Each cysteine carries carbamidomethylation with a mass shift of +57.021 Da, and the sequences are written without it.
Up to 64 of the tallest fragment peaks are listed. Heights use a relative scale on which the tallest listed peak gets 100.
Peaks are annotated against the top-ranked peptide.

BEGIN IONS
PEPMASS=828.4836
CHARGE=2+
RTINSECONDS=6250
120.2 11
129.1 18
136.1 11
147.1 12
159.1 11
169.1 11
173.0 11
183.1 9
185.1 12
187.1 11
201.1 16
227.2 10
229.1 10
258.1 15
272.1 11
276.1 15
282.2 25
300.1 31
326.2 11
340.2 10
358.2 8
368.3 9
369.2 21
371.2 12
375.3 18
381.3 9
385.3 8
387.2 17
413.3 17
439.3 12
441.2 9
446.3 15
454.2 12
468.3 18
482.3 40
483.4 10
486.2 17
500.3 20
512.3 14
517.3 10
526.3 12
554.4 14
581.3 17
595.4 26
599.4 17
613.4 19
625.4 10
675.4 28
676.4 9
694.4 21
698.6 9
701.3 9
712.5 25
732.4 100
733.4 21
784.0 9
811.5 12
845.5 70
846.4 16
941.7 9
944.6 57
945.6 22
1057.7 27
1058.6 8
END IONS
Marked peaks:
y(1) 147.1
y(2) 276.1
y(3) 375.3
y(4) 446.3
y(5) 517.3
y(7) 675.4
y(8) 732.4
y(9) 845.5
y(10) 944.6
y(11) 1057.7
b(2) 187.1
b(3) 300.1
b(4) 371.2
b(5) 486.2
b(6) 599.4
b(7) 712.5
b(8) 811.5
y(1)-H2O 129.1
y(5)-NH3 500.3
b(2)-H2O 169.1
b(3)-H2O 282.2
b(5)-H2O 468.3
b(6)-H2O 581.3
b(7)-H2O 694.4
a(2) 159.1
y(7) iso1 676.4
y(8) iso1 733.4
y(9) iso1 846.4
y(10) iso1 945.6
y(11) iso1 1058.6
Likeliest peptide: VSLADLIVLGGTAAVEK, 99%
Modified residues: none | Calculated mass: 1654.9505 Da | Matched intensity: 61% | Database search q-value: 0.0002 | Neutral mass: 1654.953 Da | Residues whose order the peaks leave open: V1-S2, G11-T12

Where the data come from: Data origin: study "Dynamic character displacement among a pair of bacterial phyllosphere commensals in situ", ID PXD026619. Species in the dataset: Rhizobium sp. Leaf68 and Sphingomonas sp. Leaf257. Enzymatic digestion was performed using trypsin. The fragmentation method was HCD, and the measurements were made on Orbitrap Fusion. Fragment tolerance: 0.5 m/z.